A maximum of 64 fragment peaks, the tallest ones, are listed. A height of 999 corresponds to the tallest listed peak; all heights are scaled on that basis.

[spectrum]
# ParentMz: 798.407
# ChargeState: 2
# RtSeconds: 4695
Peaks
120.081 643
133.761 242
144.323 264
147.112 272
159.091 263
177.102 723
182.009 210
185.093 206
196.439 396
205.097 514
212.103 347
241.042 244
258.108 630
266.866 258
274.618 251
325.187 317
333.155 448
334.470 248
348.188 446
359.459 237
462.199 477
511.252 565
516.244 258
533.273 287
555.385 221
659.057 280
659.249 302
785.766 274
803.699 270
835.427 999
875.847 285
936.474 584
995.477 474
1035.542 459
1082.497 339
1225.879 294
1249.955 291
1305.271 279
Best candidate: GFQEVVTPNIYNSK, 99%
Formula: C72H110N18O23
Calculated monoisotopic mass: 1594.7991 Da
Bonds covered: 9 of 13
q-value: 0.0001
Source protein: threonine--tRNA ligase (TARS1, A0A671XAR7)
Neutral mass: 1594.799 Da
Order not shown by the fragments: G1-F2, P8-I10, N12-S13
Labelled peaks: y7 at 835.427, a2 at 177.102, imm F at 120.081, int QE at 258.108, y8 at 936.474, y4 at 511.252, b2 at 205.097, b4 at 462.199, y9 at 1035.542, b3 at 333.155, y3 at 348.188, int PN at 212.103, int PNI at 325.187, y1 at 147.112

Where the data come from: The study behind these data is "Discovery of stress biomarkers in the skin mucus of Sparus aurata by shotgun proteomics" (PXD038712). Derived from Sparus aurata. Sample conditions: material: skin mucus; treatment: hypoxia. The proteins had been digested by trypsin. Acquisition instrument: Q Exactive.